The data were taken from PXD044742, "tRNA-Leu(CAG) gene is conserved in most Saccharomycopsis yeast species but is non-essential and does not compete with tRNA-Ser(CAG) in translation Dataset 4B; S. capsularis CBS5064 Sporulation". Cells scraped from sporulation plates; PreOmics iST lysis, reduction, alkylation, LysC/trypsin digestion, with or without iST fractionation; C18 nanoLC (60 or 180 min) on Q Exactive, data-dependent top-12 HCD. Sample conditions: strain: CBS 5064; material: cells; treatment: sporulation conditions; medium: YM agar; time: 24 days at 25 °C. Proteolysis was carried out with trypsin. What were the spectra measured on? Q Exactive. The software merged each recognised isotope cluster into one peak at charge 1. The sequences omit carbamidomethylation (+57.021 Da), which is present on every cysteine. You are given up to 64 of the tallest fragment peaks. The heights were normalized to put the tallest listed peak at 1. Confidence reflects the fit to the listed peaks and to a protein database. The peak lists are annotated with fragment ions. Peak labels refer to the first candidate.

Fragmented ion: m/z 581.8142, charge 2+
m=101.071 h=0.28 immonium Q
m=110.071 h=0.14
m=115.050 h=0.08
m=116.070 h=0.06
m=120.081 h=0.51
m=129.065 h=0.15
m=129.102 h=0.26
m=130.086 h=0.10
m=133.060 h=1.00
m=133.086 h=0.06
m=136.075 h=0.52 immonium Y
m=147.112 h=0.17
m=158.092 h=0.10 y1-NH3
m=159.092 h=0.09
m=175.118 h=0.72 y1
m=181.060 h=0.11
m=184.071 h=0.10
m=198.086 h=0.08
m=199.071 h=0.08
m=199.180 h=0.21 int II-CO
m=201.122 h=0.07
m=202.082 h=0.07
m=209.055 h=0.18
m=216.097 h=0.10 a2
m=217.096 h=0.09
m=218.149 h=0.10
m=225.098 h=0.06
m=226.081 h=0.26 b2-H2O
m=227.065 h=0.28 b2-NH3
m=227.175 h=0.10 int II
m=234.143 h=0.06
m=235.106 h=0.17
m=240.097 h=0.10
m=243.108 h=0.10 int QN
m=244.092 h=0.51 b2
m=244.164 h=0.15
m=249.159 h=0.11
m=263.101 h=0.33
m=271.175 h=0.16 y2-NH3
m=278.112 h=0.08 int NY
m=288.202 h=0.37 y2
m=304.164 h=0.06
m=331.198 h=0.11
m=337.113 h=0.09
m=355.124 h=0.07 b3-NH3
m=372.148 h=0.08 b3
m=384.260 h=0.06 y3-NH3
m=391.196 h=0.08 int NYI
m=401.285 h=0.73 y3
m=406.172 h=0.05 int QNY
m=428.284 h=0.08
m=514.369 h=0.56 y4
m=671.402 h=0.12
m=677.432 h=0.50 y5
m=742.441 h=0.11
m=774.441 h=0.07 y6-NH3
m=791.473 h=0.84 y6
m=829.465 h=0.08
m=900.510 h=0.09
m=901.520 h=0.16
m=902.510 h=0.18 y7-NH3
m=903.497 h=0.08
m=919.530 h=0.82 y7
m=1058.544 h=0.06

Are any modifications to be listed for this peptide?
No, nothing to report.

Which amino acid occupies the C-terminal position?
Arginine, symbol R.

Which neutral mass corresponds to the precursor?
Neutral mass: 1161.614 Da; formula: (m/z − 1.00728) × 2.

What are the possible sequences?
DQQNYIIIR 99%